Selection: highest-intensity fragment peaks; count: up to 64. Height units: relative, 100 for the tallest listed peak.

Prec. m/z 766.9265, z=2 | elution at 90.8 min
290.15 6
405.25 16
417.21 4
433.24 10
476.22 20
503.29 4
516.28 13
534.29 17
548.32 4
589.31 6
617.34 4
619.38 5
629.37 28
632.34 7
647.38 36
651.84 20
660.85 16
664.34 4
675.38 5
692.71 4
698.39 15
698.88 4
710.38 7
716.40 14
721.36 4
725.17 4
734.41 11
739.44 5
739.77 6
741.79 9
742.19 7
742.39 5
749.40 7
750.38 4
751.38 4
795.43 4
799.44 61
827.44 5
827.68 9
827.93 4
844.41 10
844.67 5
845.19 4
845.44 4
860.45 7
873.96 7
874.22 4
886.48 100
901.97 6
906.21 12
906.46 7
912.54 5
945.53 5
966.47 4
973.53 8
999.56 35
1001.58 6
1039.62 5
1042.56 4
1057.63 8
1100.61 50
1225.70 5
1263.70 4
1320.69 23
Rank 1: IVGYTISPLLWDR (prob. 0.50); LVGYTISPLLWDR (prob. 0.50)
Mass alone cannot separate the I and L versions.
Observed mass: 1531.838 Da
Peak labels (first sequence):
290.15 y2
405.25 a4
433.24 b4
476.22 y3
516.28 b5-H2O
534.29 b5
589.31 y4
619.38 a6
629.37 b6-H2O
632.34 y10++
647.38 b6
651.84 y11-H2O++
660.85 y11++
710.38 y12++
716.40 b7-H2O
734.41 b7
799.44 y6
886.48 y7
999.56 y8
1039.62 b10-H2O
1057.63 b10
1100.61 y9
1225.70 b11-H2O
1320.69 y11

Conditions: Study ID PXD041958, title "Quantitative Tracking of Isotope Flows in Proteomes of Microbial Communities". Sample conditions: organism: acid mine drainage microbial community; material: biofilm; time: time point 0; setting: laboratory bioreactor, 40 °C, aerobic. Cleavage enzyme: trypsin. How were the spectra acquired? On LTQ Orbitrap Velos, using CID.